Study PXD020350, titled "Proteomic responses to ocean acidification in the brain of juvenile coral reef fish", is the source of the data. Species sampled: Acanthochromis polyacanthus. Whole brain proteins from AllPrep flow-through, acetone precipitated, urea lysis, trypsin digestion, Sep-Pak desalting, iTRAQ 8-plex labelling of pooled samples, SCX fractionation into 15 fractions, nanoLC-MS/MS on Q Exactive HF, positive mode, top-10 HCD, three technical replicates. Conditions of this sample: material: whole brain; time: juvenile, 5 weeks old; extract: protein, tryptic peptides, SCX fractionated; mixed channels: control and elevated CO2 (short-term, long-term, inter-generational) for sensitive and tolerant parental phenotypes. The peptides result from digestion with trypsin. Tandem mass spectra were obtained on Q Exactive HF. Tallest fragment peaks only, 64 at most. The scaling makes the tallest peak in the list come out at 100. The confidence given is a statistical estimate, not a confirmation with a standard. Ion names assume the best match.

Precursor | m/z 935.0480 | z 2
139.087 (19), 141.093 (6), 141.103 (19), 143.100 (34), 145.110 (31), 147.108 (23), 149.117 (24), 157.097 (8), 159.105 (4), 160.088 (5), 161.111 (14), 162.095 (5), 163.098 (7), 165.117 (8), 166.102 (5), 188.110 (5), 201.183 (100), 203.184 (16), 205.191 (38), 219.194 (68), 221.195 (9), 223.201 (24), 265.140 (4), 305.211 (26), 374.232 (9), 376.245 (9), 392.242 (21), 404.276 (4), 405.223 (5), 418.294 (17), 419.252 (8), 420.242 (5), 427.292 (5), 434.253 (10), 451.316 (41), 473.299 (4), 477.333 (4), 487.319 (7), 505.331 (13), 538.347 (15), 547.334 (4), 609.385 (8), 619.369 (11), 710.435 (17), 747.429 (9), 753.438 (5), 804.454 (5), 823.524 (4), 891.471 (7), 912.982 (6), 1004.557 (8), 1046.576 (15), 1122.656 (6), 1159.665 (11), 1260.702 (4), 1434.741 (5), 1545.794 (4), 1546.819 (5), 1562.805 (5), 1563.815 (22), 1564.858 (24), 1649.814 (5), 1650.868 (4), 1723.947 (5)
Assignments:
451.316 y1+ +K[+304.2054]
538.347 y2+ +S
609.385 y3+ +A
710.435 y4+ +T
823.524 y5+ +I
1122.656 y8+ +GEL
392.242 b1+ +[+304.2054]-S
505.331 b2+ +L
619.369 b3+ +N
747.429 b4+ +Q
804.454 b5+ +G
1046.576 b7+ +EL
1159.665 b8+ +I
1260.702 b9+ +T
487.319 b2-H2O+
477.333 a2+
305.211 cleaved tag
Sequences that fit:
  [+304.2054]-SLNQGELITASK[+304.2054]: 0.99
Elemental formula: C67[13C]14H141N21[15N]2O26 | Mass error: -0.8 ppm | Intensity explained: 25% | Cleavages seen: 10 of 11 | Order not shown by the fragments: E6-L7